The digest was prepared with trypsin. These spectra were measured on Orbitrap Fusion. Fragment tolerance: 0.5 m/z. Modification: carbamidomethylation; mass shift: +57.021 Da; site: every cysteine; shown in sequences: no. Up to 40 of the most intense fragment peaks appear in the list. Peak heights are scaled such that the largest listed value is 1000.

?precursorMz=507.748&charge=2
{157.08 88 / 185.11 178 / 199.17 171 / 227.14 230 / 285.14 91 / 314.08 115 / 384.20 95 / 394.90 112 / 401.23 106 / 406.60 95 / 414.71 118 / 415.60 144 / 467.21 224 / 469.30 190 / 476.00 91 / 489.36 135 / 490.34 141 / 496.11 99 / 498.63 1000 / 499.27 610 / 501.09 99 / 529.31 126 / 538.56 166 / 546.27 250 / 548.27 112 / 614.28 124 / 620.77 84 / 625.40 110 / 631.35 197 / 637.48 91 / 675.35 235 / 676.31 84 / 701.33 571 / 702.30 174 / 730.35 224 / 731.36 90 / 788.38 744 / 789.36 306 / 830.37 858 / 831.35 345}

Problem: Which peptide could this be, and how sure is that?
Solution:
  ALESFYER, 99%

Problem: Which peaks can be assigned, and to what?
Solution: a2 or y1-H2O (157.08), b2 (185.11), b3 (314.08), b4 (401.23), y3 (467.21), prec-H2O++ (498.63), b5 (548.27), y4 (614.28), y5 (701.33), y5 isotope (702.30), y6 (830.37), y6 isotope (831.35)

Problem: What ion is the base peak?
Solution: m/z 498.63 is due to prec-H2O++, that is, the whole peptide after loss of water.

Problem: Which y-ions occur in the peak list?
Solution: y3, y4, y5 and y6.

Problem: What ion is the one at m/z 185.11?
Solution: Peak m/z 185.11 -> b2: the first 2 residues (AL), charge 1+.

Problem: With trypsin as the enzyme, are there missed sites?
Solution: No missed cleavages.